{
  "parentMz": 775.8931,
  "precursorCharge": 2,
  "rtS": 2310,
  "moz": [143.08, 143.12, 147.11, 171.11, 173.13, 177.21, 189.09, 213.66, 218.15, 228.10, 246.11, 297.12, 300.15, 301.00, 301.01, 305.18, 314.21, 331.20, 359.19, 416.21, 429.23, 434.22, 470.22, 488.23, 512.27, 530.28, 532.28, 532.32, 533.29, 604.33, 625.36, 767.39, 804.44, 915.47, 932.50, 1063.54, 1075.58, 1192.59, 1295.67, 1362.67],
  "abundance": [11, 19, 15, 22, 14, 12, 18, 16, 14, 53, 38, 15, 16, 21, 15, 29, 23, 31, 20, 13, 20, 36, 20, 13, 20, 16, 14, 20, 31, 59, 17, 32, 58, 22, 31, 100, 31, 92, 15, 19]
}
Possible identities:
1. STGLEMQK[Lactyl]AVESAK: 0.90
Mods: lactylation on K8
From protein: Probable methylmalonate-semialdehyde/malonate-semialdehyde dehydrogenase [acylating], mitochondrial (LOC113205238, A0A6J1SBD6)
Location: 66-79
Measured neutral mass: 1549.772 Da
Residues whose order the peaks leave open: S1-T2
Peak labels:
y1: 147.11
y2: 218.15
y3: 305.18
y4: 434.22
y5: 533.29
y6: 604.33
y7: 804.44
y8: 932.50
y9: 1063.54
y9(2+): 532.28
y10: 1192.59
b2: 189.09
b3: 246.11
b4: 359.19
b5: 488.23
y4-18: 416.21
y8-17: 915.47
b3-18: 228.10
b5-18: 470.22
a4: 331.20
int. GL-28: 143.12
int. GL: 171.11
int. GLE: 300.15

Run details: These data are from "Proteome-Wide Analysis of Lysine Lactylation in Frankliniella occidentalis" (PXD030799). Sampled organism(s): Frankliniella sp. BIOUG14947-G11. Whole thrips ground in liquid nitrogen, urea lysis, TCA precipitation, trypsin digestion, anti-L-lactyllysine antibody immunoaffinity enrichment; nanoLC reversed-phase C18, 60 min gradient, Orbitrap data-dependent MS/MS (HCD). The sample: material: whole insect; extract: anti-lactyllysine immunoaffinity enrichment. The peptides come from proteins digested with trypsin. Instrument and fragmentation method: Q Exactive HF, HCD.